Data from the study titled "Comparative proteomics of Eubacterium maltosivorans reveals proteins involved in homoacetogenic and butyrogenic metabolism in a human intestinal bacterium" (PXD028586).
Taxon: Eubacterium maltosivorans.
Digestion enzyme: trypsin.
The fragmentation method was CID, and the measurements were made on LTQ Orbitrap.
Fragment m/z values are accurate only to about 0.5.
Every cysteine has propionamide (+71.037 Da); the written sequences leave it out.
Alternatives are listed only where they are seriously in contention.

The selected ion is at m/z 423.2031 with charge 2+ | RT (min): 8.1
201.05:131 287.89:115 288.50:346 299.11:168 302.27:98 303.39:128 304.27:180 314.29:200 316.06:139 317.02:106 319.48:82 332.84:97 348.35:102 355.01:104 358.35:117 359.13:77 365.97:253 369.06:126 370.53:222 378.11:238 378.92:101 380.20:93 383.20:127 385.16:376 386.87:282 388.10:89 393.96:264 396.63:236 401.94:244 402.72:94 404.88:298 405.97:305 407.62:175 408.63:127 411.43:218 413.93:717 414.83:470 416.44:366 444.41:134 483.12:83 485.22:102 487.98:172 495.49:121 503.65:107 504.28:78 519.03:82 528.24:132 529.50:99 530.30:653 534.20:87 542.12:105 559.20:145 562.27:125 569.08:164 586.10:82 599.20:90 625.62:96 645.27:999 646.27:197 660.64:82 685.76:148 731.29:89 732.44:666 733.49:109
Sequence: ISDPEER
Posterior probability: 0.95
Modified residues: none
Theoretical neutral mass: 844.3927 Da
Precursor mass error: -1.2 ppm
Cleavages seen: 4 of 6
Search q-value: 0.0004
Observed mass: 844.392 Da
Residues whose order the peaks leave open: P4-E5, E6-R7
Fragment matches: b2+ (201.05); y2+ (304.27); b3+ (316.06); parent-H2O++ (413.93); y4+ (530.30); y5+ (645.27); y5+ 13C (646.27); y6+ (732.44); y6+ 13C (733.49)